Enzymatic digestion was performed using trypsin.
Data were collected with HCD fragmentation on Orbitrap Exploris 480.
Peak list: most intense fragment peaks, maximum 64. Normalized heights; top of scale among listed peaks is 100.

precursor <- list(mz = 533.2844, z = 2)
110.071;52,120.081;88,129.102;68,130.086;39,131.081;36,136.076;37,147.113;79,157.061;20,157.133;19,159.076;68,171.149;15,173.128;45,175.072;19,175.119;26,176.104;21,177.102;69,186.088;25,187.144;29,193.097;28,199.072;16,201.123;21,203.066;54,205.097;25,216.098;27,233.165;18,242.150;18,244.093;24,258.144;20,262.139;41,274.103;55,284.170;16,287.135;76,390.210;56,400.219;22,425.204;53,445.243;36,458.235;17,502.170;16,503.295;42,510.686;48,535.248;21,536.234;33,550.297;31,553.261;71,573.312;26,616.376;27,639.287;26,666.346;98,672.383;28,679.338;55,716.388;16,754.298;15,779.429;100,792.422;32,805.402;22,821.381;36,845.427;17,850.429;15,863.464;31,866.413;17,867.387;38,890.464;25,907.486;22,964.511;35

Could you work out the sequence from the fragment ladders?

For the precursor at m/z 533.2844 in charge state 2+, the neutral mass is 1064.554 Da.

y series, C-terminal residue first, counted from water plus a proton (19.018):
y1 147.113: +128.095 = K
y2 262.139: +115.026 = D
y3 425.204: +163.065 = Y
y4 553.261: +128.057 = Q
y5 666.346: +113.085 = L/I
y6 779.429: +113.083 = L/I
y7 907.486: +128.057 = Q
y8 964.511: +57.025 = G
Delta mass, final y ion to intact peptide (MH+): 101.05 = T

b series, read from the N-terminus, beginning at a proton (1.007):
b2 159.076: +158.069 = possibly A + S, or G + T (order not shown)
b3 287.135: +128.059 = Q
b4 400.219: +113.084 = L/I

Assigned peptide TGQLIQYDK, theoretical mass 1064.550 Da. Caveat: nothing in these steps tells L from I.

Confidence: 99%
Annotation:
  129.102 y_1-H2O
  130.086 y_1-NH3
  131.081 a_2
  136.076 imm(Y)
  147.113 y_1
  159.076 b_2
  262.139 y_2
  287.135 b_3
  400.219 b_4
  425.204 y_3
  445.243 y_7-H2O++
  535.248 y_4-H2O
  536.234 y_4-NH3
  553.261 y_4
  666.346 y_5
  779.429 y_6
  890.464 y_7-NH3
  907.486 y_7
  964.511 y_8